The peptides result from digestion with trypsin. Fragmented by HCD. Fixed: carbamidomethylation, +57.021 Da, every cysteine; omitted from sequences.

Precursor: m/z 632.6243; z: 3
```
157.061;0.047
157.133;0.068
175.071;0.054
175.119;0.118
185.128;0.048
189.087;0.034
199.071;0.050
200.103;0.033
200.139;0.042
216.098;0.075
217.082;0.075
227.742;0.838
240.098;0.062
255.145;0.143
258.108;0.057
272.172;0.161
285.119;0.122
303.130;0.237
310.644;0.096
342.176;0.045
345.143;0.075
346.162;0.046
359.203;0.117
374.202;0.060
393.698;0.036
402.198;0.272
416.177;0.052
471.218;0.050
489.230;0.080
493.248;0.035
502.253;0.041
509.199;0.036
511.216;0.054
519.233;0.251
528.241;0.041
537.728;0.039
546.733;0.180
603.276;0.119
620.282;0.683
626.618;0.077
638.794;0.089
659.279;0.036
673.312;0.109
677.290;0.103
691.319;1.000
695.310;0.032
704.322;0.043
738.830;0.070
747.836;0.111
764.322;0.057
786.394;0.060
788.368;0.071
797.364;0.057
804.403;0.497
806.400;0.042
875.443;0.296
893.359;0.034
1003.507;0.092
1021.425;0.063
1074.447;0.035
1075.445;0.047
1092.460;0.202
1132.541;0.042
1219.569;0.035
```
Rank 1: SSQVSGMSEQALATCSPR, 99%
Mass error: -0.1 ppm
Matched intensity: 81%
Observed mass: 1894.851 Da
Peak labels:
m/z 157.061: b_2-H2O
m/z 157.133: int AL-CO
m/z 175.071: b_2
m/z 175.119: y_1
m/z 185.128: int AL
m/z 189.087: int SE-CO
m/z 199.071: int SE-H2O
m/z 200.103: int QA
m/z 216.098: int SQ
m/z 217.082: int SE
m/z 240.098: int EQ-H2O
m/z 255.145: y_2-NH3
m/z 258.108: int EQ
m/z 272.172: y_2
m/z 285.119: b_3-H2O
m/z 303.130: b_3
m/z 310.644: y_5(2+)
m/z 342.176: y_3-NH3
m/z 345.143: int SEQ
m/z 346.162: y_6(2+)
m/z 359.203: y_3
m/z 374.202: a_4
m/z 393.698: y_7-H2O(2+)
m/z 402.198: b_4
m/z 416.177: int SEQA
m/z 471.218: b_5-H2O
m/z 489.230: b_5
m/z 493.248: y_9-H2O(2+)
m/z 502.253: y_9(2+)
m/z 519.233: y_4
m/z 528.241: b_6-H2O
m/z 620.282: y_5
m/z 626.618: precursor-H2O(3+)
m/z 659.279: b_7-H2O
m/z 673.312: y_6-H2O
m/z 677.290: b_7
m/z 691.319: y_6
m/z 695.310: y_13-H2O(2+)
m/z 704.322: y_13(2+)
m/z 738.830: y_14-H2O(2+)
m/z 747.836: y_14(2+)
m/z 764.322: b_8
m/z 786.394: y_7-H2O
m/z 788.368: y_15-H2O(2+)
m/z 797.364: y_15(2+)
m/z 804.403: y_7
m/z 875.443: y_8
m/z 893.359: b_9
m/z 1021.425: b_10
m/z 1074.447: b_11-H2O
m/z 1075.445: b_11-H2O M+1
m/z 1092.460: b_11
m/z 1132.541: y_10
m/z 1219.569: y_11